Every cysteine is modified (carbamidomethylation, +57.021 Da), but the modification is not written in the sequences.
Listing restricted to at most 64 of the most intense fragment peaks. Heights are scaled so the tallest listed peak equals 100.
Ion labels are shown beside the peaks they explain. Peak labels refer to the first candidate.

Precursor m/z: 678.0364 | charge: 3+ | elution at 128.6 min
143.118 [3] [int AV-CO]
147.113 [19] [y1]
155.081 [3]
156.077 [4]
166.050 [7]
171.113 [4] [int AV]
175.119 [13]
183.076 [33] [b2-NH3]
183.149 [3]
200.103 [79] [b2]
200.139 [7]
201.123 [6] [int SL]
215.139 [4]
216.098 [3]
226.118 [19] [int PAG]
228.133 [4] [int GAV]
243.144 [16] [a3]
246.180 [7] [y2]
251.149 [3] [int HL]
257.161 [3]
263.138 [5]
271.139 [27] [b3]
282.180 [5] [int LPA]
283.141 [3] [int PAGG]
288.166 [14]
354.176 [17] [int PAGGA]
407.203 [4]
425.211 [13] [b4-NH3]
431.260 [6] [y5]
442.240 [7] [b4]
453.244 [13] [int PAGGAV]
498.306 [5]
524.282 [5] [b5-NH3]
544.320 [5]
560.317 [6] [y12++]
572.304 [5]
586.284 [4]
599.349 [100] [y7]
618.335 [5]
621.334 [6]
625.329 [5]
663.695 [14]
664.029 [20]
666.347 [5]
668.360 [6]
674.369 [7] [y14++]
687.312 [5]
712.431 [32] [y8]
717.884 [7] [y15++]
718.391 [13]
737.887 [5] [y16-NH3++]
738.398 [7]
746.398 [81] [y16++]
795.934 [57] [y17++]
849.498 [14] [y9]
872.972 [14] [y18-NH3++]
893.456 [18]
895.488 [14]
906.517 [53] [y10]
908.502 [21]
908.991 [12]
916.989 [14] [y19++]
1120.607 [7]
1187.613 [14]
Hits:
#1 AQAK[+43.0058]VGSLDNVGHLPAGGAVK, probability 98%
Molecular formula: C87H146N28O28; Calculated monoisotopic mass: 2031.0861 Da; Precursor error: +0.6 ppm; Explained intensity: 72%; Source protein: Microtubule-associated protein 4 (MAP4, P27816); Residues: 1067-1087; Organism: Homo sapiens; Precursor neutral mass: 2031.087 Da

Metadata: Sampled organism(s): Homo sapiens. Digestion protease: trypsin. Ions fragmented via HCD.